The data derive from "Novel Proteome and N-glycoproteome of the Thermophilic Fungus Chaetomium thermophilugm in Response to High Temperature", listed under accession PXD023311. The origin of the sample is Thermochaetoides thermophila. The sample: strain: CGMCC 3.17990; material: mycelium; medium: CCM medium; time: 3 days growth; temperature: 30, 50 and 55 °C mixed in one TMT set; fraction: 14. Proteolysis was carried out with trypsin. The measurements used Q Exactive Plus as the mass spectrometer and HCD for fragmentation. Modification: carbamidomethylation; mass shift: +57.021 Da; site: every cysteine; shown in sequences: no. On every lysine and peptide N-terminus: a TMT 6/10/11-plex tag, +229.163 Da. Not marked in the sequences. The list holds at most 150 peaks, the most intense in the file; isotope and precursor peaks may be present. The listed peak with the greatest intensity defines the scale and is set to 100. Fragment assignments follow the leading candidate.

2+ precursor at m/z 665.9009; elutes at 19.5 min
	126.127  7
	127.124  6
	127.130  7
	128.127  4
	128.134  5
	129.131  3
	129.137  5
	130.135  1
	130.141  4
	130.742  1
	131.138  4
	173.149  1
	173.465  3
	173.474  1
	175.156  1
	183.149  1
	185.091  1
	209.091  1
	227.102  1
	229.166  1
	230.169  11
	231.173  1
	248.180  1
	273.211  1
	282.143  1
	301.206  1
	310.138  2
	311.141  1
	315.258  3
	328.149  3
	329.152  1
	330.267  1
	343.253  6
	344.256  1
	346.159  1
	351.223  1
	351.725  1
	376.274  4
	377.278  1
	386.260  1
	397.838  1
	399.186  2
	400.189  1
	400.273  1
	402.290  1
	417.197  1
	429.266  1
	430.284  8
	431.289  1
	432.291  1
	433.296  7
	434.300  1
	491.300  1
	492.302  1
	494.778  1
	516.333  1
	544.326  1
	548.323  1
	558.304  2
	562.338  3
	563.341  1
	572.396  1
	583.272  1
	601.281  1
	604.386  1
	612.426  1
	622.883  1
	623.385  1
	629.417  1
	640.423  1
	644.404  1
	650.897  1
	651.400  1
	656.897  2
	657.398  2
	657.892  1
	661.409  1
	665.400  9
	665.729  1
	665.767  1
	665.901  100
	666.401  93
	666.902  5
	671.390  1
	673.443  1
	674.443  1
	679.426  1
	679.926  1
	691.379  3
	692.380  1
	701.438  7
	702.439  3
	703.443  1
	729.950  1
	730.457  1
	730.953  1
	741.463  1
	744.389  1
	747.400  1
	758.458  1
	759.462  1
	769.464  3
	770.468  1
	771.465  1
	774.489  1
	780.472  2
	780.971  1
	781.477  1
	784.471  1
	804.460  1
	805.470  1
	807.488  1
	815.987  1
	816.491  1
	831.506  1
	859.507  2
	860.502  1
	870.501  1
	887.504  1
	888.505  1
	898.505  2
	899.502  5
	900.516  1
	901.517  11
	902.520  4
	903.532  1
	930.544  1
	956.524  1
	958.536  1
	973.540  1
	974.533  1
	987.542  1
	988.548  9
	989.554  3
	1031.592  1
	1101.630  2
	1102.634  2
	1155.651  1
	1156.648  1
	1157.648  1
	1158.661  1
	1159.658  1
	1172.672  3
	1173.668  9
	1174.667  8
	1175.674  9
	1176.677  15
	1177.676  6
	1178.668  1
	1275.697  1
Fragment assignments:
126.127 → reporter ion
127.124 → reporter ion
127.130 → reporter ion
128.127 → reporter ion
128.134 → reporter ion
129.131 → reporter ion
129.137 → reporter ion
130.135 → reporter ion
130.141 → reporter ion
131.138 → reporter ion
230.169 → cleaved tag
231.173 → cleaved tag iso1
315.258 → a1
343.253 → b1
344.256 → b1 iso1
376.274 → y1
377.278 → y1 iso1
402.290 → a2
430.284 → b2
431.289 → b2 iso1
432.291 → b2 iso2
433.296 → y2
434.300 → y2 iso1
494.778 → y7++
544.326 → y3-H2O
562.338 → y3
563.341 → y3 iso1
612.426 → a4
640.423 → b4
656.897 → precursor-H2O++
657.398 → precursor-H2O++ iso1
665.901 → precursor++
666.401 → precursor++ iso1
666.902 → precursor++ iso2
691.379 → y4
692.380 → y4 iso1
741.463 → a5
769.464 → b5
770.468 → b5 iso1
771.465 → b5 iso2
804.460 → y5
805.470 → y5 iso1
898.505 → b6
901.517 → y6
902.520 → y6 iso1
988.548 → y7
989.554 → y7 iso1
Candidate: LSPLEEGK
Est. probability: 99%
PTMs: only the fixed ones; Formula: C54[13C]8H105N11[15N]2O18; Calculated mass: 1329.7910 Da; Mass error: -2.8 ppm; Taxon: Chaetomium thermophilum; Precursor neutral mass: 1329.787 Da; Order taken from the database: none